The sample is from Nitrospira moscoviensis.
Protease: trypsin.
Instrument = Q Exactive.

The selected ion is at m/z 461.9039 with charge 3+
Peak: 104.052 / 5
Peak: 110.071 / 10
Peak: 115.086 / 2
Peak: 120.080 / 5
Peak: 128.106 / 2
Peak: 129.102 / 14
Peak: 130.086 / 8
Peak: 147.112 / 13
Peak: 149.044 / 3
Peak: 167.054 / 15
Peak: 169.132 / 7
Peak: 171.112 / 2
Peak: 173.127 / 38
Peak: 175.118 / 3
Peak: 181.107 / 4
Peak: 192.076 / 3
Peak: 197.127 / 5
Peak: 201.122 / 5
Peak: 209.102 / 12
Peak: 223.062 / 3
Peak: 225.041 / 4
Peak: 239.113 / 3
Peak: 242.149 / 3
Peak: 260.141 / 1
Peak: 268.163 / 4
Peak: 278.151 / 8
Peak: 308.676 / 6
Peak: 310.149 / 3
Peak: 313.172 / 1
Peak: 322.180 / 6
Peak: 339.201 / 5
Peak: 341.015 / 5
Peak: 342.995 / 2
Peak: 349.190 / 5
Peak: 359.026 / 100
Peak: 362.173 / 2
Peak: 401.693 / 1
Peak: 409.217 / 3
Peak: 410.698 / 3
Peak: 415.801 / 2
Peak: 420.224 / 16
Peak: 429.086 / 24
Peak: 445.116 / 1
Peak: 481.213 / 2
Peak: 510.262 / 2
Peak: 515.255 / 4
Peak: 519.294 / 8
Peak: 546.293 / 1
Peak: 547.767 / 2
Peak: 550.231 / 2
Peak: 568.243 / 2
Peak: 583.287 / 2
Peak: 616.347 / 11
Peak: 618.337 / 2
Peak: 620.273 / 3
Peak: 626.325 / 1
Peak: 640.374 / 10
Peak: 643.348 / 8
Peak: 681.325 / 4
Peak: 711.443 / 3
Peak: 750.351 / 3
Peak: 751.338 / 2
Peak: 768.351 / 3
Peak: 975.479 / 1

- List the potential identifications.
  SIAHTGNSPVAAMK (near certain)

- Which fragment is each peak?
  104.052: imm. M; 110.071: imm. H; 129.102: y1-H2O; 130.086: y1-NH3; 147.112: y1; 173.127: a2; 201.122: b2; 242.149: int. VAA; 260.141: y2-H2O; 268.163: int. PVA; 278.151: y2; 308.676: y6^2; 310.149: int. AHT; 339.201: int. PVAA; 349.190: y3; 409.217: b4; 420.224: y4; 510.262: b5; 519.294: y5; 547.767: y11-H2O^2; 583.287: y12-H2O^2; 616.347: y6; 681.325: b7; 750.351: b8-H2O; 751.338: b8-NH3; 768.351: b8; 975.479: y10